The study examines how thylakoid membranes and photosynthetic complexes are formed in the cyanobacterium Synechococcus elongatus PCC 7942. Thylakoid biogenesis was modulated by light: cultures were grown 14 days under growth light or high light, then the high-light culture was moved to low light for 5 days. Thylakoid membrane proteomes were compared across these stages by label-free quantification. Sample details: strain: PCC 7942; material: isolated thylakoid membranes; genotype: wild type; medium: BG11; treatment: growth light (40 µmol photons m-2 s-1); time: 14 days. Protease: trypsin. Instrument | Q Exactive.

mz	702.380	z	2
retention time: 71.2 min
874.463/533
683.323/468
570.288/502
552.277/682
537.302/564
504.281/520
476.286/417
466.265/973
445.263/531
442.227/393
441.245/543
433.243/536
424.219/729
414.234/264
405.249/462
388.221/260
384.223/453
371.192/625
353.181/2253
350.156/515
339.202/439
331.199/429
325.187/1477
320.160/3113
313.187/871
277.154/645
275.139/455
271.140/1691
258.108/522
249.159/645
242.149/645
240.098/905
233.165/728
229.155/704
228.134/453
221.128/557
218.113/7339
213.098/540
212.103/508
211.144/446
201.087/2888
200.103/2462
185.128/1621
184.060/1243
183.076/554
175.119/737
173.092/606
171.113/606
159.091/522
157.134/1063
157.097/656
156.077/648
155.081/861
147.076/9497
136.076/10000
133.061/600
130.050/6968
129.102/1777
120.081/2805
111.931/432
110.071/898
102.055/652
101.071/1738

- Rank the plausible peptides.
  GVYLAEGLAQAIAQ
Est. probability: 0.99

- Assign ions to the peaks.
  101.071 = imm. Q, 102.055 = imm. E, 129.102 = a2, 130.050 = y1-NH3, 136.076 = imm. Y, 147.076 = y1, 157.097 = b2, 157.134 = int(LA-CO), 171.113 = int(GL), 185.128 = int(LA), 200.103 = y2-H2O, 201.087 = y2-NH3, 218.113 = y2, 240.098 = int(AEG-H2O), 242.149 = int(GLA), 249.159 = int(YL-CO), 258.108 = int(AEG), 271.140 = int(AQA), 277.154 = int(YL), 313.187 = y3-H2O, 320.160 = b3, 331.199 = y3, 371.192 = int(LAEG), 384.223 = y4-H2O, 405.249 = a4, 433.243 = b4, 476.286 = a5, 504.281 = b5, 874.463 = b9

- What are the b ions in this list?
  b2, b3, b4, b5 and b9.

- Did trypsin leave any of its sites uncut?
  Missed sites: 0.

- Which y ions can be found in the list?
  y1, y2 and y3.

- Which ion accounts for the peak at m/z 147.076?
  The signal at m/z 147.076 is annotated y1: the last residue (Q), charge 1+.